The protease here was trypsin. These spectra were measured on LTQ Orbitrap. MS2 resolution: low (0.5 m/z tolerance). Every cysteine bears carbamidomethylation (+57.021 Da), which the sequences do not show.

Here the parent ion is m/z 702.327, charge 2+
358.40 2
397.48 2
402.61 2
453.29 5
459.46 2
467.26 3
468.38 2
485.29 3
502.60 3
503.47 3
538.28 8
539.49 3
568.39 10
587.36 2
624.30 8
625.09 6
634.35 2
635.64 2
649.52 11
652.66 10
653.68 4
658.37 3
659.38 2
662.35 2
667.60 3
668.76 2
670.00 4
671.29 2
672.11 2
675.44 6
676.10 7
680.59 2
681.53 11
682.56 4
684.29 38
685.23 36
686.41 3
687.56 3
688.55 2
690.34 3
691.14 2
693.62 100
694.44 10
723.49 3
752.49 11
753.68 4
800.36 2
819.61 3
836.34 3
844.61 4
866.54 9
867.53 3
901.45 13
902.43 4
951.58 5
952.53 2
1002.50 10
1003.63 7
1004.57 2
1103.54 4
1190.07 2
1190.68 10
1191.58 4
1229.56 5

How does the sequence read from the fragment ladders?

Precursor m/z = 702.327, charge = 2+, neutral mass = 1402.639 Da.

Stepping through the y ions from the C-terminus, beginning from water plus a proton (19.018):
y? 453.29: +434.27 = an open gap
y? 568.39: +115.10 = D
y? 681.53: +113.14 = L/I
y? 844.61: +163.08 = Y
y? 901.45: +56.84 = G
y? 1002.50: +101.05 = T
y? 1103.54: +101.04 = T
y? 1190.68: +87.14 = S
Step from the last y ion to MH+: 212.97 = maybe G + R, or N + V; order not shown

b-ion series, N-terminus onward, starting at 1.007 (a proton):
b? 503.47: +502.46 = an open gap
b? 723.49: +220.02 = maybe G + Y; order not shown
b? 951.58: +228.09 = maybe D + L/I, or E + V, or M + P, or N + N; order not shown
b? 1229.56: +277.98 = maybe D + Y, or F + M, or M + M(+15.99); order not shown
Remaining mass between the last b ion and MH+ - H2O: 156.08 = R

Partial sequence: [212.97]STTGYLD[277.98]R. Each L may be isoleucine.

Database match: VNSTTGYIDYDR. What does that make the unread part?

Gap 212.97 -> VN (213.111)
Gap 277.98 -> YD (278.090)
Whole peptide: calculated 1402.636 Da, measured 1402.639.

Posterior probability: 0.99
Assigned peaks: y3 = 453.29, y4 = 568.39, y5 = 681.53, y6 = 844.61, y7 = 901.45, y8 = 1002.50, y9 = 1103.54, y10 = 1190.68, b5 = 503.47, b7 = 723.49, b9 = 951.58, b11 = 1229.56, b5-H2O = 485.29, b8-NH3 = 819.61, p-H2O 2+ = 693.62, y5 isotope = 682.56, y7 isotope = 902.43, b9 isotope = 952.53, y8 isotope = 1003.63, y10 isotope = 1191.58